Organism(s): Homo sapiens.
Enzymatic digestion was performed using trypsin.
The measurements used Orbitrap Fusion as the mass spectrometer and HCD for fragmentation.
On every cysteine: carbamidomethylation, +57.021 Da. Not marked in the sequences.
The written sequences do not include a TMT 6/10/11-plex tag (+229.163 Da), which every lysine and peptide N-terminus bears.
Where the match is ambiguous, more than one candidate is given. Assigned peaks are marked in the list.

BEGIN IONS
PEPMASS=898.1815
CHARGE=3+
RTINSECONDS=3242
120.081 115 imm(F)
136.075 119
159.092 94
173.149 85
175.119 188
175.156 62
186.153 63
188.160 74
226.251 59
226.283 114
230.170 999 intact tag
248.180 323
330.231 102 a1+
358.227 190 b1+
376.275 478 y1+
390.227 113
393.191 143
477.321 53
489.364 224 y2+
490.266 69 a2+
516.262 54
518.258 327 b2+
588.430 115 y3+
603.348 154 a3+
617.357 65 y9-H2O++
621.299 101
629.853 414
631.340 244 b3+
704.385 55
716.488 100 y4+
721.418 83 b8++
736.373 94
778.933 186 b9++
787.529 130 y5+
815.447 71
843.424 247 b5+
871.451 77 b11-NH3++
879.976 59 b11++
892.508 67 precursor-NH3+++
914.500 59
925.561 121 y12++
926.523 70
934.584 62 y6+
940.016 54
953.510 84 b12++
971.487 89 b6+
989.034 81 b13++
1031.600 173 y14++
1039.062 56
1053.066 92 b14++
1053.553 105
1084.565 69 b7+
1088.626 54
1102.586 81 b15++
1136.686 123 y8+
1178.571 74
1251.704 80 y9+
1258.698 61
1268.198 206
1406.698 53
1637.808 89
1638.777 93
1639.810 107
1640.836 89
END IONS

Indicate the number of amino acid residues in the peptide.
A total of 17 residues.

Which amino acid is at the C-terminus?
K, that is, lysine.

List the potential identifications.
QCLPDQLKDTTFAQVLK
Match probability: 0.99
Other contenders: none

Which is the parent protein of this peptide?
CCR4-NOT transcription complex subunit 9 (CNOT9, Q92600), residues 251 to 267.